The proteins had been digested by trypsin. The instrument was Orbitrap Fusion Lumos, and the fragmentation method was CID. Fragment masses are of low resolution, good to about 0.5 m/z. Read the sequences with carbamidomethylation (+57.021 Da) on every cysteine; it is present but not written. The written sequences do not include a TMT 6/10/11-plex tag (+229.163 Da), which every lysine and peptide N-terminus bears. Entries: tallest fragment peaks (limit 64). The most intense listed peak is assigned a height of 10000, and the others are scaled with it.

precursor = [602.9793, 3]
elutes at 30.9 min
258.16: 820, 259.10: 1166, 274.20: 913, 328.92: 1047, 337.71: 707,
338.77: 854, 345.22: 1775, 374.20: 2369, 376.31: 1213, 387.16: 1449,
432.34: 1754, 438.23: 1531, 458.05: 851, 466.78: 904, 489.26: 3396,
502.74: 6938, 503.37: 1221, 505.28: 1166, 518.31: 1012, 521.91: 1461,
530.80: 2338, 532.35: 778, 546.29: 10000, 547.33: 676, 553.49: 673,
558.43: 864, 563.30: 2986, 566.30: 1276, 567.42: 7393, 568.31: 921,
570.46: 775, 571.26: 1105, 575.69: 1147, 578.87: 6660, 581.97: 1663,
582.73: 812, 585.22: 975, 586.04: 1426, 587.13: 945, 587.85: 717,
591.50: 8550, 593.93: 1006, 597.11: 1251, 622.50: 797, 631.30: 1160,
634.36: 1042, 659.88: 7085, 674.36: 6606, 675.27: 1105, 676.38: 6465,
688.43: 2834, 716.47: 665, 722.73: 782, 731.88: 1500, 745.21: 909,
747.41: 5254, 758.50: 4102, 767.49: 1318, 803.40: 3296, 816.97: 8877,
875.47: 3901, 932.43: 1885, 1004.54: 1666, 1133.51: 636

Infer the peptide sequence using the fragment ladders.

The neutral mass calculated from the precursor m/z 602.9793 and charge 3+ is 1805.916 Da.

The y series goes from the C-terminus, and its starting value is water plus a proton (19.018):
y2 274.20: +255.18 = a gap that may be R + V (this step gives no order)
y3 345.22: +71.02 = A
y4 432.34: +87.12 = S
y5 489.26: +56.92 = G
y6 546.29: +57.03 = G
y7 674.36: +128.07 = Q
y8 803.40: +129.04 = E
y9 932.43: +129.03 = E
Interval from the last y ion to the full peptide (MH+): 874.49 = a stretch of undetermined residues

Stepping through the b ions from the N-terminus, beginning from a proton (1.007):
b? 563.30: +562.29 = a gap that may be F + W, or M(+15.99) + W, after taking off the terminal +229.16 (this step gives no order)
b? 676.38: +113.08 = L/I
b? 747.41: +71.03 = A
b? 875.47: +128.06 = Q
b? 1004.54: +129.07 = E
b? 1133.51: +128.97 = E

Putting the steps together: [gap 562.29]LAQEEQGGSA[gap 255.18]. This is not a full sequence. Read L as L or I.

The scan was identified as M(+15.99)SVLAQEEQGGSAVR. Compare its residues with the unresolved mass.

- (+229.16)-M(+15.99)SV: calculated 562.299, observed 562.29
- VR: calculated 255.170, observed 255.18
The peptide's calculated mass is 1805.914 Da.

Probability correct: 99%
Fragment annotation: 274.20 y2, 345.22 y3, 432.34 y4, 489.26 y5, 546.29 y6, 674.36 y7, 337.71 y7++, 803.40 y8, 932.43 y9, 466.78 y9++, 530.80 y10++, 566.30 y11++, 563.30 b3, 676.38 b4, 747.41 b5, 875.47 b6, 1004.54 b7, 502.74 b7++, 1133.51 b8, 567.42 b8++, 631.30 b9++, 659.88 b10++, 688.43 b11++, 731.88 b12++, 767.49 b13++, 816.97 b14++, 521.91 y10-H2O++, 558.43 b8-H2O++, 622.50 b9-H2O++, 722.73 b12-H2O++, 758.50 b13-H2O++, 597.11 p-H2O+++, 547.33 y6 M+1, 675.27 y7 M+1